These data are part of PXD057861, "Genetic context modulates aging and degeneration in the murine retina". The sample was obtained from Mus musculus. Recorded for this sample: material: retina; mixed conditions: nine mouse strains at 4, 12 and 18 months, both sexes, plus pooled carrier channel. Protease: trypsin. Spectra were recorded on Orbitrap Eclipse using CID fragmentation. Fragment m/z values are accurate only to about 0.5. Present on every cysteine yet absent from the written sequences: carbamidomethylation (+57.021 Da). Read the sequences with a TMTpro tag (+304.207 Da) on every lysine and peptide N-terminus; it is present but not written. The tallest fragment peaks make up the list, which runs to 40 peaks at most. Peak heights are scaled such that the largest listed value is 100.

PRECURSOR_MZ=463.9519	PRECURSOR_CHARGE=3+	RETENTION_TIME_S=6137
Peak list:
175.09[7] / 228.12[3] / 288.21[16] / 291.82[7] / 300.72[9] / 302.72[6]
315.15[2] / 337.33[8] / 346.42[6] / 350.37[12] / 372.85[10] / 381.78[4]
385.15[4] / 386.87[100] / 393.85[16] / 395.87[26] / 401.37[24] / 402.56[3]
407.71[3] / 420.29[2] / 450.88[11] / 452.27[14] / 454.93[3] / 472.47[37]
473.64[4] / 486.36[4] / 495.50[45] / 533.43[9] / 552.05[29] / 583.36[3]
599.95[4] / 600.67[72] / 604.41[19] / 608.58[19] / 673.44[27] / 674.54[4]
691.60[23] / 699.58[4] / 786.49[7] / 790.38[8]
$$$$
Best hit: DLASVQALLR
Confidence in the match: 99%
Mods: only the fixed ones
Formula: C55[13C]7H109N15[15N]2O18
Calculated mass: 1388.8312 Da
Bonds covered: 9 of 9
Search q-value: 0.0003
Protein: Spectrin alpha chain, non-erythrocytic 1 (Sptan1, P16546)
Organism: Mus musculus
Neutral mass: 1388.834 Da
Order taken from the database: none
Interpreted peaks:
386.87 → b5-H2O^2
600.67 → y5
495.50 → b7^2
472.47 → y4
552.05 → b8^2
673.44 → b4-H2O
395.87 → b5^2
401.37 → y3
691.60 → b4
608.58 → b9^2
604.41 → b3
288.21 → y2
393.85 → y7^2
350.37 → y6^2
450.88 → b6-H2O^2
533.43 → b2
300.72 → y5^2
790.38 → b5
175.09 → y1
786.49 → y7
473.64 → y4 iso1
674.54 → b4-H2O iso1
699.58 → y6
402.56 → y3 iso1
420.29 → b1